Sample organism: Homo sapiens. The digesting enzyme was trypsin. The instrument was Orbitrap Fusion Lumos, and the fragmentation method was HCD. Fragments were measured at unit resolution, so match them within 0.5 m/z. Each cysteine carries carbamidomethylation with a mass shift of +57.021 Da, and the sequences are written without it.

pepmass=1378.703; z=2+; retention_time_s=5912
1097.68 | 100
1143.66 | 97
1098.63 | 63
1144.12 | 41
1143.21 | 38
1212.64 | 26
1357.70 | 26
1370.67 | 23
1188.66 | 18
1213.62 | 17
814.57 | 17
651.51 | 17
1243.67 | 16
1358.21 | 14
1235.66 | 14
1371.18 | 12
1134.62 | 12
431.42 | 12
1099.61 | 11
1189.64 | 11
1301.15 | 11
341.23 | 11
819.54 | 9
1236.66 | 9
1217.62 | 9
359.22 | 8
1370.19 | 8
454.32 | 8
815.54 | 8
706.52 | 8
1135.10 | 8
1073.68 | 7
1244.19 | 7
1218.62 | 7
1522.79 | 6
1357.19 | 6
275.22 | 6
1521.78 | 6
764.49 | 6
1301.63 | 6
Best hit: [Carbamyl]-IDSIPHLNNSTPLVDPSVYGYGVQK
Estimated confidence: 70%
Alternatives: none
Neutral mass: 2755.391 Da
Peaks accounted for:
  275.22 y2
  431.42 y4
  651.51 y6
  814.57 y7
  1097.68 y10
  1212.64 y11
  1521.78 y14
  1143.21 y21++
  1301.15 y24++
  359.22 b3
  706.52 b6
  819.54 b7
  1134.62 b10
  1235.66 b11
  341.23 b3-H2O
  454.32 b4-H2O
  1217.62 b11-H2O
  815.54 y7 isotope
  1098.63 y10 isotope
  1213.62 y11 isotope
  1236.66 b11 isotope
  1522.79 y14 isotope